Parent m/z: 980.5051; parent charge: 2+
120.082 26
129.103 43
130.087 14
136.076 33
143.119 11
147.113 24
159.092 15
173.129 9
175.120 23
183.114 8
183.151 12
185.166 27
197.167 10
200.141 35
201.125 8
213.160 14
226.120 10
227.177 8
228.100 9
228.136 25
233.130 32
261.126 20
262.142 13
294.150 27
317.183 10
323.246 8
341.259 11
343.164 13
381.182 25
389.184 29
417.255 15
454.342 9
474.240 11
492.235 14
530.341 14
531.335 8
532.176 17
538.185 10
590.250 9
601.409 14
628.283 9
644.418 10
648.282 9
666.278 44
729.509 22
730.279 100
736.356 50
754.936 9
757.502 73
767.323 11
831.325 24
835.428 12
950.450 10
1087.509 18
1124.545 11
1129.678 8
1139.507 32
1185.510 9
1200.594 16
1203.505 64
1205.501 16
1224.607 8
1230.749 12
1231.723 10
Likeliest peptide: KVILFGVPGAFTPTC[+47.9847]SM[+15.9949]K (high, 90%)
Chemical formula: C88H142N20O26S2
Intensity explained: 52%
Residues the ladder does not order: K1-I3, G6-V7, P8-F11, P13-T14
Fragment ions: 147.113 = y1 | 294.150 = y2 | 381.182 = y3 | 532.176 = y4 | 730.279 = y6 | 831.325 = y7 | 1203.505 = y11 | 341.259 = b3 | 454.342 = b4 | 601.409 = b5 | 757.502 = b7 | 1129.678 = b11 | 129.103 = y1-H2O | 130.087 = y1-NH3 | 317.183 = y3-CH4SO | 666.278 = y6-CH4SO | 767.323 = y7-CH4SO | 1139.507 = y11-CH4SO | 1185.510 = y11-H2O | 323.246 = b3-H2O | 729.509 = a7 | 226.120 = internal PGA | 417.255 = internal LFGV | 474.240 = internal PGAFT | 120.082 = immonium F

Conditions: The sample material stems from Arabidopsis thaliana. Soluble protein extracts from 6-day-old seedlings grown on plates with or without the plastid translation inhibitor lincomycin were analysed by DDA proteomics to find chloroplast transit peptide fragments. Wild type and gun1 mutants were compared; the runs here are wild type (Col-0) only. Recorded for this sample: strain: Col-0; genotype: wild type; material: seedlings (cotyledons); treatment: lincomycin; time: 6 days after sowing; extract: soluble protein fraction. Protease used: trypsin. Instrument | Q Exactive.